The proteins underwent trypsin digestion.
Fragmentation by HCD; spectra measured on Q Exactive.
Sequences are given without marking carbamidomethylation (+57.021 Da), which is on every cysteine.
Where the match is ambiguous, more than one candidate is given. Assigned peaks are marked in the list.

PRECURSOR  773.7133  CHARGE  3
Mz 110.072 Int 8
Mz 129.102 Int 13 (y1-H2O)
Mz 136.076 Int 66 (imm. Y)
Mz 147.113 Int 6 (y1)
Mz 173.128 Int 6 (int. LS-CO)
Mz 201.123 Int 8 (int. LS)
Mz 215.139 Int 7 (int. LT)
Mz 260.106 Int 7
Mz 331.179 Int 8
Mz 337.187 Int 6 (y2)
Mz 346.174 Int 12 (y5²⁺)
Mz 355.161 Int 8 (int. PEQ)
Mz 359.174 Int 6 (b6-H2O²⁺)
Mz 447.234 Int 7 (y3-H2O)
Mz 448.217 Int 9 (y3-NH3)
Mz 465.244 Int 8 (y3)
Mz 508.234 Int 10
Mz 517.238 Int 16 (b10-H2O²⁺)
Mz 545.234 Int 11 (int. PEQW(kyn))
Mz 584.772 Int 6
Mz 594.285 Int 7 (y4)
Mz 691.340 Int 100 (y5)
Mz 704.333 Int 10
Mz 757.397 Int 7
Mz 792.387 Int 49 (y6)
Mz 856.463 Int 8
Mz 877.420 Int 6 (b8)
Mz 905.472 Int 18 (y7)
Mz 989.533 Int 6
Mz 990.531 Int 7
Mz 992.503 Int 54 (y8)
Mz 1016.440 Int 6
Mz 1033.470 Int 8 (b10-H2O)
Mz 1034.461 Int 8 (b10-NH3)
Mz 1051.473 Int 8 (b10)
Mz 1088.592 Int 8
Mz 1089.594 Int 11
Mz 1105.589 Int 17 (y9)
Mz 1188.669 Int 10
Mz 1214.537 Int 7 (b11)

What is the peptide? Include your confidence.
QSNNKYAASSYLSLTPEQW(kyn)K (90%)

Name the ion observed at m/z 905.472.
Ion: y7. m/z: 905.472. Corresponds to the last 7 residues (LTPEQWK), charge 1+.

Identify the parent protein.
Immunoglobulin lambda-1 light chain (P0DOX8), residues 171 to 190; the same sequence is also encoded elsewhere (other genes: 6).

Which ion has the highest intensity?
m/z 691.340 is y5: the last 5 residues (PEQWK), charge 1+.